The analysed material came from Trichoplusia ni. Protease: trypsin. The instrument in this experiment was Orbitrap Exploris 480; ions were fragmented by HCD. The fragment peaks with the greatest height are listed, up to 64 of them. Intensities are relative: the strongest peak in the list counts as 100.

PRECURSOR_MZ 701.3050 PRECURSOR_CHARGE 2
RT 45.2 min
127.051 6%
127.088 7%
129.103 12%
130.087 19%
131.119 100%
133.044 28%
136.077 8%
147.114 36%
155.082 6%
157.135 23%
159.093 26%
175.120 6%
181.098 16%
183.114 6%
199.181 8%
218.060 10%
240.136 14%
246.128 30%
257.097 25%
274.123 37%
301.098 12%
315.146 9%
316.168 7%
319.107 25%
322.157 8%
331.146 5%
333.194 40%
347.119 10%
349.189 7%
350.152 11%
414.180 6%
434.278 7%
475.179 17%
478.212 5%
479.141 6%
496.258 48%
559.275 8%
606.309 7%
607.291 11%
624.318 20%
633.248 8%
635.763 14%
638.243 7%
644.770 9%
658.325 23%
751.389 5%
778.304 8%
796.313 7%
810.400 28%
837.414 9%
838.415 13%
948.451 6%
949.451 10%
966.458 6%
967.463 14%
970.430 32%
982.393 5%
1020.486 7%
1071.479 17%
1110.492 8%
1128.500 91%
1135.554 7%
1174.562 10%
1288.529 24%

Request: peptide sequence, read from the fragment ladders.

The precursor sits at m/z 701.3050 with charge 2+, so the neutral mass is 1400.595 Da.

Reading the y ions from the C-terminus, with water plus a proton (19.018) as the start:
y1 147.114: +128.096 = K
y2 333.194: +186.080 = W
y3 496.258: +163.064 = Y
y4 624.318: +128.060 = Q
y5 810.400: +186.082 = W
y6 970.430: +160.030 = C(+57.02)
y7 1071.479: +101.049 = T
y8 1128.500: +57.021 = G
y9 1288.529: +160.029 = C(+57.02)
Taking the last y ion from MH+ leaves 113.07 = L/I

Beginning at a proton (1.007), read the b ions from the N-terminus:
b2 274.123: +273.116 = possibly C(+57.02) + L/I, or S + W (order not shown)
b3 331.146: +57.023 = G
b(n) 778.304: +447.158 = residues not identified by this step

Matched peptide: LC[Carbamidomethyl]GTC[Carbamidomethyl]WQYWK. Calculated mass: 1400.601 Da. The masses do not tell L from I, so that choice is not read from the ladders.

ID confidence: confident
Fragment annotation: 129.103 [y1-H2O], 130.087 [y1-NH3], 133.044 [imm(C(cam))], 136.077 [imm(Y)], 147.114 [y1], 159.093 [imm(W)], 218.060 [internal-C[Carbamidomethyl]G], 246.128 [a2], 274.123 [b2], 301.098 [internal-C[Carbamidomethyl]GT-H2O], 315.146 [internal-WQ], 316.168 [y2-NH3], 319.107 [internal-C[Carbamidomethyl]GT], 322.157 [internal-YW-CO], 331.146 [b3], 333.194 [y2], 347.119 [internal-C[Carbamidomethyl]W], 350.152 [internal-YW], 414.180 [b4-H2O], 475.179 [internal-C[Carbamidomethyl]WQ], 478.212 [internal-WQY], 479.141 [internal-C[Carbamidomethyl]GTC[Carbamidomethyl]], 496.258 [y3], 606.309 [y4-H2O], 607.291 [y4-NH3], 624.318 [y4], 635.763 [y9-H2O 2+], 638.243 [internal-C[Carbamidomethyl]WQY], 644.770 [y9 2+], 778.304 [b6], 810.400 [y5], 970.430 [y6], 1071.479 [y7], 1110.492 [y8-H2O], 1128.500 [y8], 1288.529 [y9]